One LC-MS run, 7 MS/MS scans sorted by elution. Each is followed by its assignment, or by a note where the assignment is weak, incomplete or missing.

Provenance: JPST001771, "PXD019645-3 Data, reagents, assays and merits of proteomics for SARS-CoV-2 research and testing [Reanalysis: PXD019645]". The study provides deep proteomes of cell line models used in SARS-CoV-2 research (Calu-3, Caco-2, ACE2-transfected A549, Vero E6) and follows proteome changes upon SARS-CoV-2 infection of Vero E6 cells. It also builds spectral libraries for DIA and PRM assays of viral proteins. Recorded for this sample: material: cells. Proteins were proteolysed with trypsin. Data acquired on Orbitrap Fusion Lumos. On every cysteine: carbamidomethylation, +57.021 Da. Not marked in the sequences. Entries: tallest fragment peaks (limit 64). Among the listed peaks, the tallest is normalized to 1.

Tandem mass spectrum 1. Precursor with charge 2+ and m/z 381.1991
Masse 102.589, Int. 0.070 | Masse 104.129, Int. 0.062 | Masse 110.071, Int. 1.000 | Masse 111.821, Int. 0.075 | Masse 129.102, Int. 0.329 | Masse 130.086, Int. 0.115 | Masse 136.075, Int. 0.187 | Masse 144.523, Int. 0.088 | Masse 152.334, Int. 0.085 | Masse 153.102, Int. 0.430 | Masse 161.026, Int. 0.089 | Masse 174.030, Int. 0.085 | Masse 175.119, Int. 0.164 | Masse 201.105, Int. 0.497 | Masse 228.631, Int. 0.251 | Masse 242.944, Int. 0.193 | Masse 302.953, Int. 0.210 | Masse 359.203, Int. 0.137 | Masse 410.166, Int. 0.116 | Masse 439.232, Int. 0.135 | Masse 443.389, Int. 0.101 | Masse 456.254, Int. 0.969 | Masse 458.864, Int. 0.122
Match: no confident match
Precursor neutral mass: 760.384 Da

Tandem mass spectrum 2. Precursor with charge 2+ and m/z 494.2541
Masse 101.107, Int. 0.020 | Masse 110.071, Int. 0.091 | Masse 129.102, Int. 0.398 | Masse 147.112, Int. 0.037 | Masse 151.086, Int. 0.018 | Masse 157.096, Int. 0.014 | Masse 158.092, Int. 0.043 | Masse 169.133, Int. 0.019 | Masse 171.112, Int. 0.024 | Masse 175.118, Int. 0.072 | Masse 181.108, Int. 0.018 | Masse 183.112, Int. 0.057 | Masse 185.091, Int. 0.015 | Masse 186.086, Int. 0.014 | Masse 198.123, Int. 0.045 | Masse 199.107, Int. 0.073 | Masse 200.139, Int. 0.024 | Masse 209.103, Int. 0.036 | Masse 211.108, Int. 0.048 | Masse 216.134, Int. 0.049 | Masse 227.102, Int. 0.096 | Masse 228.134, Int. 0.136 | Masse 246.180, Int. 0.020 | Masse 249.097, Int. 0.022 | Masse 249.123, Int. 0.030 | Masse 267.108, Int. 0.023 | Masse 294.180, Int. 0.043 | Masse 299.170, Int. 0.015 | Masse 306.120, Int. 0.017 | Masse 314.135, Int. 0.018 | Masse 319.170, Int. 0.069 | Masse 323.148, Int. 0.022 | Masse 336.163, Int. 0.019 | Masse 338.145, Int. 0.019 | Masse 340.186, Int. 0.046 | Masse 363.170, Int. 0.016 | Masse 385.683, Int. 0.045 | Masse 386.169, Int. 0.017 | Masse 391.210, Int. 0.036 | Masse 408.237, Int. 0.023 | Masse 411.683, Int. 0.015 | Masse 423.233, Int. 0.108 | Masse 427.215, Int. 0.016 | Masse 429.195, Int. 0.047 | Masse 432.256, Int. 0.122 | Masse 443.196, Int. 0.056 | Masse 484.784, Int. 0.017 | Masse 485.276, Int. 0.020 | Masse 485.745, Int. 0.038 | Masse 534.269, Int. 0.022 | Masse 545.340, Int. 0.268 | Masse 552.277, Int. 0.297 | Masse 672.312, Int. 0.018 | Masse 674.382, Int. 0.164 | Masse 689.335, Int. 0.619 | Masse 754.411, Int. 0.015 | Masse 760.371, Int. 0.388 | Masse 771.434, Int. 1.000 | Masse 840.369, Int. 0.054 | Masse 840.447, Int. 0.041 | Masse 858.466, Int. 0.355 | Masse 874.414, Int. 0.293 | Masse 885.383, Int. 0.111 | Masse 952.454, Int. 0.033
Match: LNAHETFR (prob. 99%)
Chemical formula: C43H66N14O13
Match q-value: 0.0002
Precursor neutral mass: 986.494 Da
Peak labels:
- y5, 689.335
- y6, 760.371
- y4, 552.277
- y7, 874.414
- b2, 228.134
- y3, 423.233
- Imm-H, 110.071
- y1, 175.118
- b2-NH3, 211.108
- y7-NH3²⁺, 429.195
- y1-NH3, 158.092
- a2, 200.139
- internal-NAH, 323.148
- y4-H2O, 534.269
- y5-H2O²⁺, 336.163
- internal-AHE, 338.145
- y5-NH3, 672.312
- b3, 299.170

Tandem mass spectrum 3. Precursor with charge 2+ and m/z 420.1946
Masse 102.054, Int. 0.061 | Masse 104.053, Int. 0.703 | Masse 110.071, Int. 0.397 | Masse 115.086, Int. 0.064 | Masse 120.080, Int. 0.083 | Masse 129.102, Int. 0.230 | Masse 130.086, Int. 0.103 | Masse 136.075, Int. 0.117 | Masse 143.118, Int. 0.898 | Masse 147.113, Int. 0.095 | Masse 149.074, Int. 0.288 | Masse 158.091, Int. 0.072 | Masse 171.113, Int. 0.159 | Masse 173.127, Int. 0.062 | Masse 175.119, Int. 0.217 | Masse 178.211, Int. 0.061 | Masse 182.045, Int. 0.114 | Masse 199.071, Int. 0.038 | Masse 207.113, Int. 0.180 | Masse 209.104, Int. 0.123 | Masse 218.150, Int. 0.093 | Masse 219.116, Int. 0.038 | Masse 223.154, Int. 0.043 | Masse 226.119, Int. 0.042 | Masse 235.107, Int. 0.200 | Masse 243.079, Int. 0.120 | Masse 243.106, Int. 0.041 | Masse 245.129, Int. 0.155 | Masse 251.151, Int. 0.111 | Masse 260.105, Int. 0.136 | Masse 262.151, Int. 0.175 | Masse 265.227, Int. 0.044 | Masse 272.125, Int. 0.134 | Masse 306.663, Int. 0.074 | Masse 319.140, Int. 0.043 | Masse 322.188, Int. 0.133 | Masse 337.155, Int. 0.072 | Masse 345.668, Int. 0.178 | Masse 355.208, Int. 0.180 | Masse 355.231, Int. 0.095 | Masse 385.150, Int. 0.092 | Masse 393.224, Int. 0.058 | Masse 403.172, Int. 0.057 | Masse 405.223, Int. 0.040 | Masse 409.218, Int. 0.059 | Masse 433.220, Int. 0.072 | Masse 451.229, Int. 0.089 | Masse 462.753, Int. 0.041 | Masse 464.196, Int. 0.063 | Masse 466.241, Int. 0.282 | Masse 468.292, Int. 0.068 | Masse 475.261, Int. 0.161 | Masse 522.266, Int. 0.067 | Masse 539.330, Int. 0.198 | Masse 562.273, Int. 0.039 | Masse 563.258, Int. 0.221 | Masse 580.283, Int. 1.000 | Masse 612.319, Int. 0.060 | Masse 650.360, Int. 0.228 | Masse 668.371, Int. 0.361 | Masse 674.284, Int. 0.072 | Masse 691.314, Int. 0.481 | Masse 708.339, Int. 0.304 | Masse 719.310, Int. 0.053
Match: MQNGFSR (prob. 99%)
Chemical formula: C34H54N12O11S
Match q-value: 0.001
Precursor neutral mass: 838.375 Da
Peak labels:
- y5, 580.283
- Imm-M, 104.053
- y6-NH3, 691.314
- y6, 708.339
- y4, 466.241
- y5-NH3, 563.258
- y1, 175.119
- internal-FS, 235.107
- internal-FS-CO, 207.113
- y6-H2O²⁺, 345.668
- y2, 262.151
- b2, 260.105
- b2-NH3, 243.079
- Imm-F, 120.080
- y1-NH3, 158.091
- y3, 409.218
- internal-NGF, 319.140
- internal-QN, 243.106
- y5-H2O, 562.273

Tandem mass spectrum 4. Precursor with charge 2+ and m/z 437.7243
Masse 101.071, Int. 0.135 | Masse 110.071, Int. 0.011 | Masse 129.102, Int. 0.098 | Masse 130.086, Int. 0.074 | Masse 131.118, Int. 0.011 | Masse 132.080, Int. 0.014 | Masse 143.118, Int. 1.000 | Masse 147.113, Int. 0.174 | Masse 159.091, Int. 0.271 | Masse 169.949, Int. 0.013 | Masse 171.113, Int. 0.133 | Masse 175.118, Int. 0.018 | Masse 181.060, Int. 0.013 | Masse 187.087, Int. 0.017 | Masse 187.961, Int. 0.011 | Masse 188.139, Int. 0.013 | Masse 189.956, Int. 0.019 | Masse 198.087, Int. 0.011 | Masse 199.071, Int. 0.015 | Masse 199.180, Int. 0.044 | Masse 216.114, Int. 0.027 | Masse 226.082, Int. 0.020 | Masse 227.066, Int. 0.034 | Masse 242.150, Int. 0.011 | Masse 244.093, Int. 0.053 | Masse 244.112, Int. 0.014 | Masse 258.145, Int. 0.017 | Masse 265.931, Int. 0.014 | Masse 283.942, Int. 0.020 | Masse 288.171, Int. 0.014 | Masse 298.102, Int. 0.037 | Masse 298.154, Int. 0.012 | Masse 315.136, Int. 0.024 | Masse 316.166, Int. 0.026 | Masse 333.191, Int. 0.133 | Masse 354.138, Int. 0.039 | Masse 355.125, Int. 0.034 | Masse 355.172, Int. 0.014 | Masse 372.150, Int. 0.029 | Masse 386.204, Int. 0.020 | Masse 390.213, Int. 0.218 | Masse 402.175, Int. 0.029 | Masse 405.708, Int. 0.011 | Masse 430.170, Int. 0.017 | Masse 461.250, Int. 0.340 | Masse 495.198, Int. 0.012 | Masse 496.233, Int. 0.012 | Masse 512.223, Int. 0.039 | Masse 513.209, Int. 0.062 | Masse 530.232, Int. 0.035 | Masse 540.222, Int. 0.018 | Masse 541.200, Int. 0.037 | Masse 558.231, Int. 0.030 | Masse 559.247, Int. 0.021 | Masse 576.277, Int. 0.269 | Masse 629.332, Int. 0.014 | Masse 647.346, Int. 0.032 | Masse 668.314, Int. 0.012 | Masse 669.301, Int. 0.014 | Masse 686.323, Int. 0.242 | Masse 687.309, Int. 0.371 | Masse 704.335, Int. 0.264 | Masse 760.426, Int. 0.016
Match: GLQDAGWK (prob. 99%)
Chemical formula: C39H59N11O12
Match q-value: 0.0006
Precursor neutral mass: 873.434 Da
Peak labels:
- a2, 143.118
- y6-NH3, 687.309
- y4, 461.250
- Imm-W, 159.091
- y5, 576.277
- y6, 704.335
- y6-H2O, 686.323
- y3, 390.213
- y1, 147.113
- Imm-Q, 101.071
- b2, 171.113
- y2, 333.191
- y1-H2O, 129.102
- y1-NH3, 130.086
- internal-QD, 244.093
- internal-QDAG, 372.150
- y2-NH3, 316.166
- y5-NH3, 559.247
- internal-DAGW, 430.170
- internal-LQ, 242.150

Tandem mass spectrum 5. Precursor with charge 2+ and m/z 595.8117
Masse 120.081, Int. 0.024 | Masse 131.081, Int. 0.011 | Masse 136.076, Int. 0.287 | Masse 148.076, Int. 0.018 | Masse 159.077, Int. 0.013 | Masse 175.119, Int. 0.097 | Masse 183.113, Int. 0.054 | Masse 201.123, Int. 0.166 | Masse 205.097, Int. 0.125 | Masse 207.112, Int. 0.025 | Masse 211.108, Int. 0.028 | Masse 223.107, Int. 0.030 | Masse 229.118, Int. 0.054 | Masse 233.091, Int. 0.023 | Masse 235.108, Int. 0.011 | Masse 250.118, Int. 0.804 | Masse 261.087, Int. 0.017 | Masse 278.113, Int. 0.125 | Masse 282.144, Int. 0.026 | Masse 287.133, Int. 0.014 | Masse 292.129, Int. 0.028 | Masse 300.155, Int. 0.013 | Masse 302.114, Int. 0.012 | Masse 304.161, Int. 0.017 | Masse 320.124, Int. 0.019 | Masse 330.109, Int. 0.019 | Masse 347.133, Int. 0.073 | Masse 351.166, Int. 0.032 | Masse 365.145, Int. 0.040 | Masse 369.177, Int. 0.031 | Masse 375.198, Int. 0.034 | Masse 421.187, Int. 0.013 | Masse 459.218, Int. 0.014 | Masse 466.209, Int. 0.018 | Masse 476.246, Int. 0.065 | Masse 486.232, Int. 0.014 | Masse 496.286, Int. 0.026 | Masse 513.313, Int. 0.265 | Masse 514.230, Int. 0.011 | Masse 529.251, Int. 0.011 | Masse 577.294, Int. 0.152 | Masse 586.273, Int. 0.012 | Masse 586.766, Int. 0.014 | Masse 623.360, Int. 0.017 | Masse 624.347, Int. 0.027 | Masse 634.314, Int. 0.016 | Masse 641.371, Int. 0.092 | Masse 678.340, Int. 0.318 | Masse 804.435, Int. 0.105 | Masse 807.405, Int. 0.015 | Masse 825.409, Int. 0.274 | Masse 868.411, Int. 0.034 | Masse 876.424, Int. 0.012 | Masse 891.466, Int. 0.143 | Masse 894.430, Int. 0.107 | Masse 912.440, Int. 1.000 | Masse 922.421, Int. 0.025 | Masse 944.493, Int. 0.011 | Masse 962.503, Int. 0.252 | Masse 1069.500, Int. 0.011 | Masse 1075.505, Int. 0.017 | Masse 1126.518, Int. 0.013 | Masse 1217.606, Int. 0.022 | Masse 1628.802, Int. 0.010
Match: EVASYQPLQR (prob. 99%)
Chemical formula: C52H83N15O17
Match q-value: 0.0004
Precursor neutral mass: 1189.609 Da
Peak labels:
- Imm-Y, 136.076
- y4, 513.313
- y8, 962.503
- a2, 201.123
- y7, 891.466
- y6, 804.435
- y1, 175.119
- y5, 641.371
- b2, 229.118
- b4-H2O, 369.177
- b2-H2O, 211.108
- y5-NH3, 624.347
- y4-NH3, 496.286
- b3-H2O, 282.144
- b3, 300.155
- y8-H2O, 944.493

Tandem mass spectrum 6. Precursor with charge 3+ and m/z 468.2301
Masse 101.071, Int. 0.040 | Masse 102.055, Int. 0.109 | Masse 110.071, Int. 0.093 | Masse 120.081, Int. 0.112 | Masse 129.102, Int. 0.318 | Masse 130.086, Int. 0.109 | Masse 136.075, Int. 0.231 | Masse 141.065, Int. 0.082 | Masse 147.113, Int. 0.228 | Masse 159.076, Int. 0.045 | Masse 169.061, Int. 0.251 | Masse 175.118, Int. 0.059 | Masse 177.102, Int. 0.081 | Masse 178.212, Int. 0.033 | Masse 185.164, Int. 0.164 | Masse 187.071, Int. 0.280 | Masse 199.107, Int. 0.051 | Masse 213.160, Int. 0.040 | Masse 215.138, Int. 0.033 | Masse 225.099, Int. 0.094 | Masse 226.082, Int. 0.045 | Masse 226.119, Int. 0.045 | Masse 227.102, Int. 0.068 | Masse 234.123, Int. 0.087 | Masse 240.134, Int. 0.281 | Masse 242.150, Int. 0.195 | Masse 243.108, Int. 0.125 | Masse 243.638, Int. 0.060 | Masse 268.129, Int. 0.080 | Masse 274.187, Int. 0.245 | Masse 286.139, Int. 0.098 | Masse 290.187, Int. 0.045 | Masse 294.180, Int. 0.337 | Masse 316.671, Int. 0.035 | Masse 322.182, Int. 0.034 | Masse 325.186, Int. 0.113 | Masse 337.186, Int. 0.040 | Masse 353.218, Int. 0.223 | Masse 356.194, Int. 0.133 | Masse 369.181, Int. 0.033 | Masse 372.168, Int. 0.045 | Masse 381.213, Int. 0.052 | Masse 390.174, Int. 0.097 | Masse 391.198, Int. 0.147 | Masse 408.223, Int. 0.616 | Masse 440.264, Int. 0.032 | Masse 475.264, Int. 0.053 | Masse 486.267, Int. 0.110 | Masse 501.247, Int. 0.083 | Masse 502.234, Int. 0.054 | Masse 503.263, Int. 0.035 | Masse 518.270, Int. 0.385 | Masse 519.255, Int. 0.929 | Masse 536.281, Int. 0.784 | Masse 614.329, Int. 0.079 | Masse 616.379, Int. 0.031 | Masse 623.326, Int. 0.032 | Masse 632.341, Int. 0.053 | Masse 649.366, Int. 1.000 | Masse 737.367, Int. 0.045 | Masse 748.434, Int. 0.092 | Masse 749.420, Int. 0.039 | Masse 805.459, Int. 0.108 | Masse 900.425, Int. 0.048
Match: YPELYNHPDVR (prob. 90%)
Chemical formula: C64H91N17O19
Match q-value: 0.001
Precursor neutral mass: 1401.668 Da
Peak labels:
- y2, 274.187
- Imm-Y, 136.075
- y4, 486.267
- Imm-E, 102.055
- Imm-H, 110.071
- y4²⁺, 243.638
- y1, 175.118
- y7, 900.425
- y6, 737.367
- y5, 623.326

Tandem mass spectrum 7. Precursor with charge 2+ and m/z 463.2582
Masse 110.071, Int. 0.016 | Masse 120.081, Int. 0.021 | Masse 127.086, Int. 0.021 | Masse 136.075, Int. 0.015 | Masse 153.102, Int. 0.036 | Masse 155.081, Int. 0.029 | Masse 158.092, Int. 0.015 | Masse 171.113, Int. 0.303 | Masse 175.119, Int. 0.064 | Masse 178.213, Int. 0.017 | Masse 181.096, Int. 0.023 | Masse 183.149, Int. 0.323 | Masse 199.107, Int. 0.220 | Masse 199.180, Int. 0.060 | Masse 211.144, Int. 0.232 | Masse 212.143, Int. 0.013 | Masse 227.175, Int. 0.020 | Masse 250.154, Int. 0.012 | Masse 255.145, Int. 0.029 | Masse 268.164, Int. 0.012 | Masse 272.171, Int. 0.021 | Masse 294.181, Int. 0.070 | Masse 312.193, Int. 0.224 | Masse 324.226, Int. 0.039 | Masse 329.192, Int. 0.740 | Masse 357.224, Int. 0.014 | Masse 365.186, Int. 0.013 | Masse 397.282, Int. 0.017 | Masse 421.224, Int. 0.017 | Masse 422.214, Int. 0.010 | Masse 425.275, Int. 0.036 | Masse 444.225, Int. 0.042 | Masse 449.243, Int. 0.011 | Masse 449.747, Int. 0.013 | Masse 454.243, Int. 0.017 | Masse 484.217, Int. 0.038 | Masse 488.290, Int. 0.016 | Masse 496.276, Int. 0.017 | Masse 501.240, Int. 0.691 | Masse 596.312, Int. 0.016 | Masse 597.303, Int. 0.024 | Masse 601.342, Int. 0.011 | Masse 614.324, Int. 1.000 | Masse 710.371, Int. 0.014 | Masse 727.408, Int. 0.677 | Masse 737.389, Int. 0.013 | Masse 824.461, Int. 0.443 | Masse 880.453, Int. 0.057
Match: TPLLGDGPR (prob. 99%)
Chemical formula: C40H68N12O13
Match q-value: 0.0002
Precursor neutral mass: 924.502 Da
Peak labels:
- y6, 614.324
- y3, 329.192
- y5, 501.240
- y7, 727.408
- y8, 824.461
- internal-PL-CO, 183.149
- a2, 171.113
- internal-PL, 211.144
- b3, 312.193
- b2, 199.107
- b3-H2O, 294.181
- y1, 175.119
- internal-LL-CO, 199.180
- internal-PLL, 324.226
- y5-NH3, 484.217
- b4, 425.275
- internal-GP, 155.081
- y2-NH3, 255.145
- y6-NH3, 597.303
- b2-H2O, 181.096
- y2, 272.171
- internal-GP-CO, 127.086
- internal-LL, 227.175
- a4, 397.282
- internal-PLLGD, 496.276
- y6-H2O, 596.312
- y1-NH3, 158.092